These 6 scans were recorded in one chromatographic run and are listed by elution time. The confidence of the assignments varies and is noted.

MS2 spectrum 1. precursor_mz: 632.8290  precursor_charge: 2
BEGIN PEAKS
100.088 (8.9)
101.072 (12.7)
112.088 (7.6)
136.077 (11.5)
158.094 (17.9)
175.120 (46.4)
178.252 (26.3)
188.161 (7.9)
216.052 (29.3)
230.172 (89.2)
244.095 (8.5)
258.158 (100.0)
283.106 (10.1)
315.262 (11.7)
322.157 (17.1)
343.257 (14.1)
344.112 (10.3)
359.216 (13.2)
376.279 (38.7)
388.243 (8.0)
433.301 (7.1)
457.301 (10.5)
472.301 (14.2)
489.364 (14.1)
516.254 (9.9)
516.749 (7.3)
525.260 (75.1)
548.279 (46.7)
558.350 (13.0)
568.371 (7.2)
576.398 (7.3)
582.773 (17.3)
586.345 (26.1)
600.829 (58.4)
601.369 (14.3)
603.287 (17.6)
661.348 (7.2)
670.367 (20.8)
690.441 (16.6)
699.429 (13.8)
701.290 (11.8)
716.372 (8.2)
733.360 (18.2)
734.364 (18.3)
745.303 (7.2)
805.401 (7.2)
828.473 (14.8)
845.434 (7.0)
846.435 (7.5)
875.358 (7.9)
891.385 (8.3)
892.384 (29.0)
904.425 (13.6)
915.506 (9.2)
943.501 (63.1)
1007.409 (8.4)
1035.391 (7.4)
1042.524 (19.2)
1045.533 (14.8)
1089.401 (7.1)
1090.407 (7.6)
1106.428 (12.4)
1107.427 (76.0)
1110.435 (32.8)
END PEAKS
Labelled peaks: y1 +R (175.120), y2 +M[+15.9949] (322.157), b1 +[+229.1629]-I (343.257), b2 +N (457.301), b3 +E (586.345), b4 +L (699.429), b5 +E (828.473), b6 +D (943.501), y1-NH3 (158.094), y2-CH4SO (258.158), a1 (315.262), a3 (558.350), a6 (915.506), precursor-CH4SO(2+) (600.829), Imm-R-NH3 (112.088), intact tag (230.172)
Best match: [+229.1629]-INELEDM[+15.9949]R (probable)
Neutral mass: 1263.643 Da

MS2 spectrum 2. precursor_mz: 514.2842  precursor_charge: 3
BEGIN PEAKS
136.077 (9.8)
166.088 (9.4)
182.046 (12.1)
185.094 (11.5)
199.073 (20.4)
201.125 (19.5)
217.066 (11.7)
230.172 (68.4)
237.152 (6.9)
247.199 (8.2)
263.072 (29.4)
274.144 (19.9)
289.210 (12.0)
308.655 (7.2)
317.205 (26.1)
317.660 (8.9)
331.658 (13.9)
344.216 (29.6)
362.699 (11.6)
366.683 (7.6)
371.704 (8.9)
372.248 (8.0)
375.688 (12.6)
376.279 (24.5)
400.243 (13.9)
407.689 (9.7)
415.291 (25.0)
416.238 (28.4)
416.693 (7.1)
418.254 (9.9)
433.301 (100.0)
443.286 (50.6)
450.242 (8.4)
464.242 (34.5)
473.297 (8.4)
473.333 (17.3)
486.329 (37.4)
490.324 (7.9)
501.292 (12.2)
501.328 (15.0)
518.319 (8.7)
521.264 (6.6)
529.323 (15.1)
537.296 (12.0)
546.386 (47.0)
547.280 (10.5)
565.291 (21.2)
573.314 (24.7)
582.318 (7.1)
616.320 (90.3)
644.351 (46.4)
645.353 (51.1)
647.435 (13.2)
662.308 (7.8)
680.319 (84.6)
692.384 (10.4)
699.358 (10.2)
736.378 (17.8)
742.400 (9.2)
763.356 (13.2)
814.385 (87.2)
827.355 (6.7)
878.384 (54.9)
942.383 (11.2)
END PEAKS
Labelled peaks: y1 +K[+229.1629] (376.279), y2 +N (490.324), y4 +SD (692.384), b3 +[+229.1629]-DVE (573.314), b4 +Y (736.378), y2-NH3 (473.297), y2-NH3(2+) (237.152), a1 (317.205), Imm-Y (136.077), intact tag (230.172)
Best match: [+229.1629]-DVEYISDNK[+229.1629] (likely)
Neutral mass: 1539.831 Da

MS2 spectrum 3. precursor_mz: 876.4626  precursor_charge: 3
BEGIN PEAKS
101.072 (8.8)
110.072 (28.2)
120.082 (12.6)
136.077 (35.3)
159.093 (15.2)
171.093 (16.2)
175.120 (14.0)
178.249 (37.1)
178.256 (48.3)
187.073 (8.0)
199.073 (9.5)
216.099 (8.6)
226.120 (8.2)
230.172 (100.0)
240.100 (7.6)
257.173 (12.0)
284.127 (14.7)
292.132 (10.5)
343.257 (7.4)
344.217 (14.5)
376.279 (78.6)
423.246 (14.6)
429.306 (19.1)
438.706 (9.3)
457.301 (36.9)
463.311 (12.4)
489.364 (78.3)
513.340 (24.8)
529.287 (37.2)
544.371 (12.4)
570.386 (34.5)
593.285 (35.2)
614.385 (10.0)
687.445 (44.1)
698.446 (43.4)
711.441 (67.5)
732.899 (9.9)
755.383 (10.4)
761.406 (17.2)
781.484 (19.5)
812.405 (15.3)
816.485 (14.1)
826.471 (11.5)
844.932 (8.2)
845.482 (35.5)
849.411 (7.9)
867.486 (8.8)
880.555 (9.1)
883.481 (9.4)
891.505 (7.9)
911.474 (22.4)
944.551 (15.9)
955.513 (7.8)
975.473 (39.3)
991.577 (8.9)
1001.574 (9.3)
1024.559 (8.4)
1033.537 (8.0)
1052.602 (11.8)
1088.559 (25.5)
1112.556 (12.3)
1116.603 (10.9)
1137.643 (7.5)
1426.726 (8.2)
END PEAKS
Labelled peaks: y1 +K[+229.1629] (376.279), y2 +H (513.340), y2(2+) (257.173), y3 +T (614.385), y4 +P (711.441), y5 +D (826.471), y6 +E (955.513), y10 (1426.726), b3 +[+229.1629]-TM[+15.9949]D (593.285), b7 (975.473), b8 +L (1088.559), y11-H2O(2+) (761.406), y13-H2O(2+) (867.486), b3-CH4SO (529.287), b5-CH4SO (755.383), b6-CH4SO (812.405), b7-CH4SO (911.474), b8-CH4SO (1024.559), b9-CH4SO (1137.643), PEG internal (284.127), Imm-H (110.072), Imm-W (159.093), intact tag (230.172)
Best match: [+229.1629]-TM[+15.9949]DPEGVLIGEVWEDPTHK[+229.1629] (confident)
Neutral mass: 2626.366 Da

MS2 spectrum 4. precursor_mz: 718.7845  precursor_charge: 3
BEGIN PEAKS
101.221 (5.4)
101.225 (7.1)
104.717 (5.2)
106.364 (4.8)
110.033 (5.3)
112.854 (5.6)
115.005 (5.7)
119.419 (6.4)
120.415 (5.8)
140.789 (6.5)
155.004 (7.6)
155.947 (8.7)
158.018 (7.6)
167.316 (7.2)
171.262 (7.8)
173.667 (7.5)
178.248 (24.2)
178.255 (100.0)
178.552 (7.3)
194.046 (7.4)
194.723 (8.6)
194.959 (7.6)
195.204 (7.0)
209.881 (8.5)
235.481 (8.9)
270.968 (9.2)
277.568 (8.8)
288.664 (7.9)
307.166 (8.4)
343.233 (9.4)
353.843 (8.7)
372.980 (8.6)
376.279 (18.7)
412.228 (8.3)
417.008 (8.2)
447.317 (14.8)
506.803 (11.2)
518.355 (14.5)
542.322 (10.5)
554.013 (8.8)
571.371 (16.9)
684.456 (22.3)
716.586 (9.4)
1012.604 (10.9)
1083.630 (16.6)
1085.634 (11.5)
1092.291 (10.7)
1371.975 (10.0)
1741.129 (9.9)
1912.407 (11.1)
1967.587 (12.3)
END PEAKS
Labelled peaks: y1 +K[+229.1629] (376.279), y2 +A (447.317), y3 +A (518.355), b3 +[+229.1629]-LDL (571.371), b4 +I (684.456), b7 +QAE (1012.604), b8 +A (1083.630)
Best match: [+229.1629]-LDLIQAEAIVDLIAAK[+229.1629] (probable)
Neutral mass: 2153.332 Da

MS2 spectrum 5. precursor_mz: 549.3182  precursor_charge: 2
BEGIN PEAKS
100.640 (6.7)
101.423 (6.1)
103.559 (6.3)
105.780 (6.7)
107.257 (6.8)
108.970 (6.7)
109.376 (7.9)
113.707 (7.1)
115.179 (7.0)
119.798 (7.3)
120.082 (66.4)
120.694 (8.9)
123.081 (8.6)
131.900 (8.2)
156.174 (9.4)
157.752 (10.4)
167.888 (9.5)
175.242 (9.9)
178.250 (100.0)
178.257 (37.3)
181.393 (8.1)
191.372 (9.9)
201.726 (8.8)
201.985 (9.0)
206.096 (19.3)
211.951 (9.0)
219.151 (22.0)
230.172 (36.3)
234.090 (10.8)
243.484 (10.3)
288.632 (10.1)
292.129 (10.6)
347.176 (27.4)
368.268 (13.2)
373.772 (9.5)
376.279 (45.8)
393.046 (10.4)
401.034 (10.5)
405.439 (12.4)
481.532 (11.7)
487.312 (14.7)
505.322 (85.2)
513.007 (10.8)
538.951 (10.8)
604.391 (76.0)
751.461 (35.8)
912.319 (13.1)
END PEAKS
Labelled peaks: -
Best match: unidentified
Neutral mass: 1096.622 Da

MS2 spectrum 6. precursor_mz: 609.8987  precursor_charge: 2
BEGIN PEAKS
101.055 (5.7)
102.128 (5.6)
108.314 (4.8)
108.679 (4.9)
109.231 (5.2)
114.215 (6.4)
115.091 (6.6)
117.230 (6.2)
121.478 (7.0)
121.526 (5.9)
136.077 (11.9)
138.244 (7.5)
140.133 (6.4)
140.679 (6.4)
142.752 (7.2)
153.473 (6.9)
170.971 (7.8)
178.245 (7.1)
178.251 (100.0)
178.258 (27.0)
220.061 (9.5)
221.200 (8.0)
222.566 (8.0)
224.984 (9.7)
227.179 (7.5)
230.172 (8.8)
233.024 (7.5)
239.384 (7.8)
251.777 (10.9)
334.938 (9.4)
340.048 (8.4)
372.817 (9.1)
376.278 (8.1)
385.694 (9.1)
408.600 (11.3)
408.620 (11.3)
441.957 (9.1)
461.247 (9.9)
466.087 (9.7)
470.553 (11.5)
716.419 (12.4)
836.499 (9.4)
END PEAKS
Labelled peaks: -
Best match: none found
Neutral mass: 1217.783 Da

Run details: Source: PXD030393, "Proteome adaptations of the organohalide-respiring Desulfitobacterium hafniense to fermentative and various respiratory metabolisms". In terms of species, the sample is from Desulfitobacterium hafniense DCB-2. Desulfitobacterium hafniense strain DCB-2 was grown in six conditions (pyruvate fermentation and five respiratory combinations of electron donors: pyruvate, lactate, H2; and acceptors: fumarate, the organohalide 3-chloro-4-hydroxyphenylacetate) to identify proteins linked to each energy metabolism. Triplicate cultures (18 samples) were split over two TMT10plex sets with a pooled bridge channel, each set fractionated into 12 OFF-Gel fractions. Sample conditions: strain: DCB-2; material: cells; extract: OFF-Gel peptide fraction; fraction: 01. Protein digestion was performed with trypsin. Precursors were fragmented using HCD; instrument: Orbitrap Fusion Lumos.